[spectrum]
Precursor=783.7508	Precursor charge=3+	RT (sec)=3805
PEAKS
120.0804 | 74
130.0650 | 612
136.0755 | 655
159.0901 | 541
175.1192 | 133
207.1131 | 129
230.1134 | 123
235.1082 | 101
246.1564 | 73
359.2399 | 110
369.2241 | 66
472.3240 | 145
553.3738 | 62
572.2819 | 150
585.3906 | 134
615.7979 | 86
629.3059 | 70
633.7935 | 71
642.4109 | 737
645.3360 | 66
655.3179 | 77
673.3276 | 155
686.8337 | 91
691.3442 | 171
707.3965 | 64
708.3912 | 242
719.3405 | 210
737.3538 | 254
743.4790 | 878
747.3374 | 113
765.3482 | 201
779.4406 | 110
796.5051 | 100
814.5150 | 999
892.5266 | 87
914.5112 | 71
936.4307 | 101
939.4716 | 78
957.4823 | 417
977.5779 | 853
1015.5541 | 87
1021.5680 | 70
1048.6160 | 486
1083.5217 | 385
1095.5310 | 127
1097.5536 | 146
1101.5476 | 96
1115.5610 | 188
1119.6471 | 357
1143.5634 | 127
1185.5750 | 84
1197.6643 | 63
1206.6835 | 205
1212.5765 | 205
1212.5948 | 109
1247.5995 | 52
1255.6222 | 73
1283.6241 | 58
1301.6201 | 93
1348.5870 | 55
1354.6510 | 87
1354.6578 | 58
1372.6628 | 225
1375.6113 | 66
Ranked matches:
  YGITHGLTNWSAAYATGLLLAR, secure
Mods: none
Error: +1.2 ppm
Intensity explained: 60%
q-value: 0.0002
Neutral mass: 2348.231 Da
Labelled peaks: [(175.1192, "y1"), (246.1564, "y2"), (359.2399, "y3"), (472.3240, "y4"), (743.4790, "y7"), (814.5150, "y8"), (977.5779, "y9"), (1048.6160, "y10"), (1119.6471, "y11"), (1206.6835, "y12"), (572.2819, "b5"), (629.3059, "b6"), (957.4823, "b9"), (1143.5634, "b10"), (615.7979, "b11++"), (1301.6201, "b12"), (1372.6628, "b13"), (686.8337, "b13++"), (939.4716, "b18++"), (796.5051, "y8-H2O"), (1212.5765, "b11-H2O"), (1283.6241, "b12-H2O"), (1354.6510, "b13-H2O"), (1115.5610, "a10"), (207.1131, "internal-AY-CO"), (230.1134, "internal-SAA"), (235.1082, "internal-AY"), (136.0755, "immonium Y"), (159.0901, "immonium W")]

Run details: Proteolysis was carried out with trypsin.